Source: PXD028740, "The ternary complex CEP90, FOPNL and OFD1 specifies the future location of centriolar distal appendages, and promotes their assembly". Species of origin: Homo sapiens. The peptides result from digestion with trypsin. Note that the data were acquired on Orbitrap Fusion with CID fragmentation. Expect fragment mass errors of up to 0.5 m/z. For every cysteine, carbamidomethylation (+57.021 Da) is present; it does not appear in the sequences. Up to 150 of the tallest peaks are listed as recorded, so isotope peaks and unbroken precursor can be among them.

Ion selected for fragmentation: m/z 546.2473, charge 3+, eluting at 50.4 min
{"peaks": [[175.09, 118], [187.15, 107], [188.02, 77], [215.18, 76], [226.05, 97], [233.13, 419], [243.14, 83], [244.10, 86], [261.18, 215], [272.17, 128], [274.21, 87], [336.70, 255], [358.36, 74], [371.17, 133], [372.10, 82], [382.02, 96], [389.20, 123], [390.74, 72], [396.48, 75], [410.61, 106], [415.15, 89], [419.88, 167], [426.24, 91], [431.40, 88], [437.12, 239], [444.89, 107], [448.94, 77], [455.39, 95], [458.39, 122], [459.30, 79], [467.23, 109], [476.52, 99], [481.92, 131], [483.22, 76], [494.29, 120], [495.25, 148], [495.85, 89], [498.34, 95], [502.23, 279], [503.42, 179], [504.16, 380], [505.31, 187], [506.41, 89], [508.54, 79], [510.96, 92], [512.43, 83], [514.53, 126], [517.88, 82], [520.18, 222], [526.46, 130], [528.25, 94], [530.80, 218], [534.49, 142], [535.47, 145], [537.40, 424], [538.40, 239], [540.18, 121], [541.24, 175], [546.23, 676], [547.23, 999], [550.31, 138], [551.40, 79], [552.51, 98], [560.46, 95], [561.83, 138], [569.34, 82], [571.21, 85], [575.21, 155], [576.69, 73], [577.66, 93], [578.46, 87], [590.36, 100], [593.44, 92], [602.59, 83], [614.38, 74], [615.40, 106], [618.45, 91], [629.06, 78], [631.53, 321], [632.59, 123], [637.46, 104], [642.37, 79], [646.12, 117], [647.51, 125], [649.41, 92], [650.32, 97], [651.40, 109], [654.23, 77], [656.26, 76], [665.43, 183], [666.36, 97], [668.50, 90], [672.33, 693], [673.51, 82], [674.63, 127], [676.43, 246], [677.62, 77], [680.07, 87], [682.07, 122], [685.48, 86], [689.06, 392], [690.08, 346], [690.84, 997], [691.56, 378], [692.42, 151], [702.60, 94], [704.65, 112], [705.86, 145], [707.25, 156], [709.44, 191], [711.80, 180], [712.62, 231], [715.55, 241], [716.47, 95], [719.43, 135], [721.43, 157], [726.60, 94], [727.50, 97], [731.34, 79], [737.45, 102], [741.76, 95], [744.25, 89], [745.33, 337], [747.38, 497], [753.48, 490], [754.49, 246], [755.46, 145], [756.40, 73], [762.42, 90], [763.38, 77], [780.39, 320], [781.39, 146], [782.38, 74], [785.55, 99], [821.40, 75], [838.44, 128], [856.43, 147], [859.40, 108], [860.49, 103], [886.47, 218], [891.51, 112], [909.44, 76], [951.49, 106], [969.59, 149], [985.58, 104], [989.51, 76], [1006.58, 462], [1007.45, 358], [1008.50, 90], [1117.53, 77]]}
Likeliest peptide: MENKQPEDDLFDR
P(correct): 99%
Modifications: none
Molecular formula: C68H105N19O26S
Theoretical neutral mass: 1635.7199 Da
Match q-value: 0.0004
Organism: Homo sapiens
Observed mass: 1635.720 Da
Residues whose order the peaks leave open: N3-Q5, L10-F11
Fragment matches: y12++ (753.48), y8 (1006.58), a2 (233.13), y11++ (689.06), y8++ (504.16), y8 iso1 (1007.45), b5 or y10++ (631.53), y6 (780.39), b2 (261.18), y5 (665.43), y6 iso1 (781.39), y4 (550.31), b11++ (674.63), y1 (175.09), y5 iso1 (666.36), y7++ (455.39), y9-NH3 (1117.53), y8-NH3 (989.51), y7 (909.44), b5-NH3 (614.38), y6++ (390.74)